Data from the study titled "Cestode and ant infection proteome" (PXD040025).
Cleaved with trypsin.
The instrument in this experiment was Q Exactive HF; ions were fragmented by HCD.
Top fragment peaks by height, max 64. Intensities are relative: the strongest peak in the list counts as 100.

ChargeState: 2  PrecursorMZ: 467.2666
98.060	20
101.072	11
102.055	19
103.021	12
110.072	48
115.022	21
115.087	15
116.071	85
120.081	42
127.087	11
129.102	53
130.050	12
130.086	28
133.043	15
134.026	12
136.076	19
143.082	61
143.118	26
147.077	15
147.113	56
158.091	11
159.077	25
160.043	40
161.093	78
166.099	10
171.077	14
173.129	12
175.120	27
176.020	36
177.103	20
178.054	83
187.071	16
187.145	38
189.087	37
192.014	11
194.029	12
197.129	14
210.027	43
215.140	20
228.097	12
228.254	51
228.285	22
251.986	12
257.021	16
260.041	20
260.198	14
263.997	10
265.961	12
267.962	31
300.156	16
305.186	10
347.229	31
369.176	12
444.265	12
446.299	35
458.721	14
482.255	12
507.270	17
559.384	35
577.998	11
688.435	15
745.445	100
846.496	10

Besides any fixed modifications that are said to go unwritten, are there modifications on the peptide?
Modifications to report: none.

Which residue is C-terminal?
Lysine (K).

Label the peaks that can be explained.
y1 +K: 147.113
y2 +L: 260.198
y3 +S: 347.229
y4 +V: 446.299
y5 +I: 559.384
y7 +GE: 745.445
y8 +T: 846.496
b2 +ST: 189.087
y1-H2O: 129.102
y1-NH3: 130.086
y4-NH3++: 215.140
b2-H2O: 171.077
b3-H2O: 228.097
a2: 161.093
internal GEI: 300.156
immonium E: 102.055

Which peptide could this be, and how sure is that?
STGEIVSLK 0.99

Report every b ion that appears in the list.
b2.